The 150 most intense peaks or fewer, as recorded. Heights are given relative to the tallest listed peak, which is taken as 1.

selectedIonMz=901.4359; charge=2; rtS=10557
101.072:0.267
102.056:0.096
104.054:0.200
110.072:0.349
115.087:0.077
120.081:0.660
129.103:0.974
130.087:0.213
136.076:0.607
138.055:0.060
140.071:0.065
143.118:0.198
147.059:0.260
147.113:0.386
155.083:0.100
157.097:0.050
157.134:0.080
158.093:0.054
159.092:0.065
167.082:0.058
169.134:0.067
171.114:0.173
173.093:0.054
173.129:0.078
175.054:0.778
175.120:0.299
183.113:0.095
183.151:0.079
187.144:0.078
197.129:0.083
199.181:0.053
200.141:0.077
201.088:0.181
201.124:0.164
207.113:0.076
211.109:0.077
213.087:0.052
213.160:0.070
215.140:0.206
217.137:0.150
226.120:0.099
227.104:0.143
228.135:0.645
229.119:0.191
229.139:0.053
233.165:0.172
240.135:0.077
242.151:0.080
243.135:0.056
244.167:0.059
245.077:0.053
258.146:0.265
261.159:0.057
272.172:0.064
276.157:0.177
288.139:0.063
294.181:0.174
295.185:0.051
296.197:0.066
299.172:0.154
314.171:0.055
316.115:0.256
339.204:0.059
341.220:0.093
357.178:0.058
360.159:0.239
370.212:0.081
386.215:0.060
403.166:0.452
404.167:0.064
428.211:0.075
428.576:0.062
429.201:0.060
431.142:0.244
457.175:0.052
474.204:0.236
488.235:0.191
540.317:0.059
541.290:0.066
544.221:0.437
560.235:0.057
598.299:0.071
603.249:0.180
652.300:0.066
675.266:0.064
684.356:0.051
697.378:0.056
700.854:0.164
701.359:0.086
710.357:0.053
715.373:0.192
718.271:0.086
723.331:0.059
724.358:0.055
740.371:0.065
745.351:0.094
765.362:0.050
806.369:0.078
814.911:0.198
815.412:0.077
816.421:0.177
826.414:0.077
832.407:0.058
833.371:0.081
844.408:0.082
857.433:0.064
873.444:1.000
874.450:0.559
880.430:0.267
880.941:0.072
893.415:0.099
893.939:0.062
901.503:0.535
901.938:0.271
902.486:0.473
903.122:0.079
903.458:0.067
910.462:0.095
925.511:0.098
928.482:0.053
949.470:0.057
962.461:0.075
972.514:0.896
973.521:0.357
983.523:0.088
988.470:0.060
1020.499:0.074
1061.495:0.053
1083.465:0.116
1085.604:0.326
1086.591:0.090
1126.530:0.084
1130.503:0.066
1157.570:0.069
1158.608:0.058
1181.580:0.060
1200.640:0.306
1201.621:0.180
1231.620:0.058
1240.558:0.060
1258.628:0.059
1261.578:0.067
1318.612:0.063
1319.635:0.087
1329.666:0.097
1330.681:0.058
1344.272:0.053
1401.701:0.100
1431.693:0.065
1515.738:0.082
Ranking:
* (+42.01)-MLDAEDIVGTARPDEK, 99%
PTMs: acetylation on the N-terminus; Molecular formula: C75H124N20O29S; Calculated mass: 1800.8564 Da; Mass error: +0.5 ppm; Share of listed intensity explained: 33%; Protein: Alpha-actinin-1 (ACTN1, P12814); Organism: Homo sapiens
Assignments: 147.11 is y1, 276.16 is y2, 488.24 is y4, 715.37 is y6, 816.42 is y7, 873.44 is y8, 972.51 is y9, 1085.60 is y10, 1200.64 is y11, 1329.67 is y12, 700.85 is y13^2+, 1515.74 is y14, 814.91 is y15^2+, 129.10 is y1-H2O, 130.09 is y1-NH3, 258.15 is y2-H2O, 316.12 is internal-DAE, 386.22 is internal-GTAR, 429.20 is internal-LDAE, 431.14 is internal-DAED, 102.06 is immonium E, 104.05 is immonium M, 701.36 is y13^2+ isotope, 815.41 is y15^2+ isotope, 874.45 is y8 isotope, 973.52 is y9 isotope, 1330.68 is y12 isotope

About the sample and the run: Sample organism: Homo sapiens. Conditions of this sample: material: cell line; strain: IOSE397. For digestion, trypsin was used. MS/MS fragmentation: HCD.